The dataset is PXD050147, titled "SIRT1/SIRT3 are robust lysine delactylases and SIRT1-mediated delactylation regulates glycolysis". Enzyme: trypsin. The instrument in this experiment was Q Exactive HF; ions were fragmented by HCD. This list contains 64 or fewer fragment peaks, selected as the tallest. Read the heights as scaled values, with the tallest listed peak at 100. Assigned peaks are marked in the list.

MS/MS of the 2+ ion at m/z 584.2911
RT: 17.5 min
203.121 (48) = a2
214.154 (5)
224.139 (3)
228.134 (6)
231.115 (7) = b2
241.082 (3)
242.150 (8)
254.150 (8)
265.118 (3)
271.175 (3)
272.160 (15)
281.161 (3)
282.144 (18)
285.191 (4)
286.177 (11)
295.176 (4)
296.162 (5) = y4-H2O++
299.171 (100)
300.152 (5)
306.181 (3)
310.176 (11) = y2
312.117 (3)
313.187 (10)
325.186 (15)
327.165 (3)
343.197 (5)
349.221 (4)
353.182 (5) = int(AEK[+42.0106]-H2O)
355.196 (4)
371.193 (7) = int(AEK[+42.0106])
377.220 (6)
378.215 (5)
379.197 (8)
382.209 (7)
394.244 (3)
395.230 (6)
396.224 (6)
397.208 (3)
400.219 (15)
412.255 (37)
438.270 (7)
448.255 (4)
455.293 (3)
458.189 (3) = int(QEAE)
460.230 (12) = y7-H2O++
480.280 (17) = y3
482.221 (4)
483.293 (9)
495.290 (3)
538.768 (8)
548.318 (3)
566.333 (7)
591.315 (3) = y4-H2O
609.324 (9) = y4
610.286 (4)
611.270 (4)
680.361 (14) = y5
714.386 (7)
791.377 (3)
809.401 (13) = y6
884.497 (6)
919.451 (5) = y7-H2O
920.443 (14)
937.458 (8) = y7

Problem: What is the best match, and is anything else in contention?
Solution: MVQEAEK[+42.0106]YK, 98%

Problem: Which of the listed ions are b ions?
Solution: b2.

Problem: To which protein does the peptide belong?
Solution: Heat shock cognate 71 kDa protein (HSPA8, P11142), residues 518 to 526; the same sequence is also encoded elsewhere (other genes: 1).